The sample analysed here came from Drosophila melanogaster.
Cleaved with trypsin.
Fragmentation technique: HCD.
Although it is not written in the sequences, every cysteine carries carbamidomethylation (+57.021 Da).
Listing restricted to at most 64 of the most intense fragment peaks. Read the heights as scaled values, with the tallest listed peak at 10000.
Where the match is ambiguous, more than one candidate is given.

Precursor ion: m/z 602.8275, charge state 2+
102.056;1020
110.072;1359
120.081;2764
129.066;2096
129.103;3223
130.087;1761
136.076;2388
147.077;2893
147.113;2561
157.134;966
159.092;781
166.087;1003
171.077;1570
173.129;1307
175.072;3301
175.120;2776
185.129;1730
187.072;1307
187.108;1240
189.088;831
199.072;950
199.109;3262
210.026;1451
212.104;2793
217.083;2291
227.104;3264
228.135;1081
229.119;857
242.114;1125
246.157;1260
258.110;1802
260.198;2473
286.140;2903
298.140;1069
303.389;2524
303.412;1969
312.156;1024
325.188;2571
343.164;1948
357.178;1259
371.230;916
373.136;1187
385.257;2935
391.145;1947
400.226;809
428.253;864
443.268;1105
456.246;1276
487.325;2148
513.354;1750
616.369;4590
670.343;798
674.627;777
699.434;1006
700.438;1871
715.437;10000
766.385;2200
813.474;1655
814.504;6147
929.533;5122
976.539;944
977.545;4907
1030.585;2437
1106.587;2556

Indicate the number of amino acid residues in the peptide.
Peptide length = 11 residues.

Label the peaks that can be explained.
147.113 (y1), 260.198 (y2), 487.325 (y4), 616.369 (y5), 715.437 (y6), 814.504 (y7), 929.533 (y8), 1030.585 (y9), 175.072 (b2), 391.145 (b4), 129.103 (y1-H2O), 130.087 (y1-NH3), 258.110 (b3-H2O), 373.136 (b4-H2O), 147.077 (a2), 343.164 (int VEN), 357.178 (int ENI), 456.246 (int VENI), 102.056 (imm E)

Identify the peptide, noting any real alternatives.
SSTDVVENILK, near certain, 99%